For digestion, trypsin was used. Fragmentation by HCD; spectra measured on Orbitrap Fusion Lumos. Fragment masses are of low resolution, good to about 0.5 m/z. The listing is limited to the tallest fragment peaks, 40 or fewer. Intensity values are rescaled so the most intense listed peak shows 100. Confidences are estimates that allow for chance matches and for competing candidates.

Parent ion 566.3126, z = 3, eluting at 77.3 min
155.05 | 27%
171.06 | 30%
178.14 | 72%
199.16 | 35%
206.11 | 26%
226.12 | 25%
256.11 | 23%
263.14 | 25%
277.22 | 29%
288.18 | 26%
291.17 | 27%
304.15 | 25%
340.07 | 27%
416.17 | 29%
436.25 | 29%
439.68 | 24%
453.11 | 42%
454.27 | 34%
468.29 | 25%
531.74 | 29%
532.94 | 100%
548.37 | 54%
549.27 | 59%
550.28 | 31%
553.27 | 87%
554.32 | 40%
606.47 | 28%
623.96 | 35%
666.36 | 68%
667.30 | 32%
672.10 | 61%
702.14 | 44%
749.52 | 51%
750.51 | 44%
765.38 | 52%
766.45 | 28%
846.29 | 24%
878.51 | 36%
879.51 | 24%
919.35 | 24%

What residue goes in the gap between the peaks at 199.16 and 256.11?
A difference of 56.95 is observed; it matches glycine (G), residue mass 57.02.

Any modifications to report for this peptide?
No modifications to list.

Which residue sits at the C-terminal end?
Residue: arginine (R).

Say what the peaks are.
y2 +LR = 288.18, y3 +Q = 416.17, y4 +H = 553.27, y4(2+) = 277.22, y5 +L = 666.36, y6 +V = 765.38, y7 +L = 878.51, y7(2+) = 439.68, y9(2+) +AF = 549.27, y10(2+) +D = 606.47, y11(2+) +M = 672.10, y14(3+) +PGV = 532.94, b2 +TP = 199.16, b3 +G = 256.11, a2 = 171.06, y4 iso1 = 554.32, y5 iso1 = 667.30, y6 iso1 = 766.45, y7 iso1 = 879.51

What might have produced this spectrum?
TPGVMDAFLVLHQLR (0.99)

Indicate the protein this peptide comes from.
Myosin-7B (MYH7B, A7E2Y1), residues 729 to 743.

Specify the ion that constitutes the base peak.
Ion y14(3+) is the peak at m/z 532.94: the last 14 residues (PGVMDAFLVLHQLR), charge 3+.

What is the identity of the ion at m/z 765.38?
m/z 765.38 is y6: the last 6 residues (VLHQLR), charge 1+.

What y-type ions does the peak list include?
y2, y3, y4, y5, y6, y7, y9, y10, y11 and y14.